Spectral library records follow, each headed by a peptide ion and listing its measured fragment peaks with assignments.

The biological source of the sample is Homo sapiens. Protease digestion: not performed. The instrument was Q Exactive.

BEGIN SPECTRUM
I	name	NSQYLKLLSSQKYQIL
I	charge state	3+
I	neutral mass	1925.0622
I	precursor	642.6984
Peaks
1) 120.078=35
2) 126.055=22
3) 129.102=38
4) 132.102=25 = y1
5) 136.076=42 = Y immonium
6) 138.055=37
7) 165.055=13
8) 166.086=50
9) 168.066=18
10) 174.088=17 = a2
11) 182.081=32
12) 186.076=22
13) 201.124=15
14) 202.083=10 = b2
15) 204.087=60
16) 216.098=9
17) 235.120=10
18) 240.135=9
19) 245.187=15 = y2
20) 253.118=43
21) 292.130=12
22) 293.113=20
23) 312.130=9 = b3-H2O
24) 330.140=23 = b3
25) 413.218=10
26) 493.017=12
27) 493.204=16 = b4
28) 516.291=13
29) 526.269=9
30) 533.314=11 = internal QYLK
31) 538.265=26
32) 544.281=33
33) 594.291=10
34) 606.286=13 = b5
35) 611.315=9
36) 614.291=24
37) 682.358=16
38) 687.358=11
39) 688.359=18
40) 722.343=10
41) 730.358=11
42) 734.388=10 = b6
43) 760.406=19
44) 788.406=17
45) 801.448=10
46) 805.425=10
47) 835.432=26
48) 847.469=39 = b7
49) 897.462=9
50) 898.455=43
51) 915.469=16
52) 916.469=100
53) 948.513=11 = y8-H2O
54) 960.542=15 = b8
55) 966.529=31 = y8
56) 1002.553=10
57) 1012.548=10
58) 1017.535=19
59) 1029.552=16
60) 1030.553=44 = b9-NH3
61) 1081.545=48
62) 1099.577=11
63) 1189.686=10
64) 1681.884=18 = b14
END SPECTRUM
P(correct): 0.99

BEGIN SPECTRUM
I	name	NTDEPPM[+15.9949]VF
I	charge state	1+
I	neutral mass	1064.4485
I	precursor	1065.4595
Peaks
1) 216.098=1 = b2
2) 245.096=1 = internal PM[+15.9949]
3) 342.143=4
4) 344.165=1 = internal PM[+15.9949]V
5) 359.175=1
6) 413.223=2
7) 441.217=6 = internal PPM[+15.9949]V
8) 453.180=2
9) 460.169=1 = b4
10) 509.242=6 = y4
11) 524.253=2
12) 539.210=1 = b5-H2O
13) 542.298=24 = y5-CH4SO
14) 552.249=2
15) 557.220=2 = b5
16) 588.284=1
17) 606.296=100 = y5
18) 717.325=1 = y6-H2O
19) 735.338=2 = y6
20) 801.308=4 = b7
21) 836.378=4 = b8-CH4SO
22) 872.384=1 = a8
23) 882.370=1 = b8-H2O
24) 883.346=2 = b8-NH3
25) 900.375=10 = b8
26) 1001.458=3 = precursor-CH4SO
27) 1047.445=2 = precursor-H2O
END SPECTRUM
P(correct): 0.99